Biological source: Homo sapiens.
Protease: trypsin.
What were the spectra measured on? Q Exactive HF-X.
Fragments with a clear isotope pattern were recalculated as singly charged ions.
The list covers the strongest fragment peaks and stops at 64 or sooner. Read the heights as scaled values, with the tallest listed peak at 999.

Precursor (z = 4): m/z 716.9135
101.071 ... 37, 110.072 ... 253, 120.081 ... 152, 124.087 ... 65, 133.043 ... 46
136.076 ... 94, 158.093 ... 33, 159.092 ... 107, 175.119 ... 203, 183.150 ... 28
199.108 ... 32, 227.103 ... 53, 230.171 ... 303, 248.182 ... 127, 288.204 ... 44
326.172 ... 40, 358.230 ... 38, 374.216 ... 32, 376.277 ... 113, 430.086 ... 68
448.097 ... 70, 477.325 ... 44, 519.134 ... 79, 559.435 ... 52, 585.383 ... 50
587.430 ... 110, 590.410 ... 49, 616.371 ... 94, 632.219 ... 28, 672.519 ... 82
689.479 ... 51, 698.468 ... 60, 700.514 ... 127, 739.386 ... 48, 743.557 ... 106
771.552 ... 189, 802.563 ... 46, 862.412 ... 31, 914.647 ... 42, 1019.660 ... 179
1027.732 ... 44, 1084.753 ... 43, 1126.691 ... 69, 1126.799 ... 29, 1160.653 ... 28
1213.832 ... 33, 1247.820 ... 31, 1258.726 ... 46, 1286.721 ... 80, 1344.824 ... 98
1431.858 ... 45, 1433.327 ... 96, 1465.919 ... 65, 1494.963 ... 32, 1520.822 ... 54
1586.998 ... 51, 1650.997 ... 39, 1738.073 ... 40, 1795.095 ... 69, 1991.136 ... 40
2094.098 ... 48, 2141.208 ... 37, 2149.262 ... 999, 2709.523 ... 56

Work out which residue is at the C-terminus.
R = arginine.

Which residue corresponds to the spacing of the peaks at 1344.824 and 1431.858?
The gap comes to 87.034. The residue that fits is serine (S), residue mass 87.032.

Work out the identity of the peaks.
- whole tag, 230.171
- y(1), 175.119
- b(3), 771.552
- y(6), 1019.660
- F immonium, 120.081
- b(2), 700.514
- b(1), 587.430
- a(3), 743.557
- y(9), 1344.824
- a(2), 672.519
- b(7), 1286.721
- b(6), 1126.691
- b(9), 1520.822
- a(1), 559.435
- y(15), 2094.098
- C(cam) immonium, 133.043
- a(7), 1258.726
- y(10), 1431.858
- y(2), 288.204
- internal-PLD, 326.172
- y(1)-NH3, 158.093

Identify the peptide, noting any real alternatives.
[+229.1629]-K[+229.1629]LAPEEC[+57.0215]FSPLDLFNK[+229.1629]IR [99%]

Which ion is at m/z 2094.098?
It is y(15) at m/z 2094.098: the last 15 residues (PEECFSPLDLFNKIR), charge 1+.

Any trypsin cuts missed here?
2, after K1 and K16.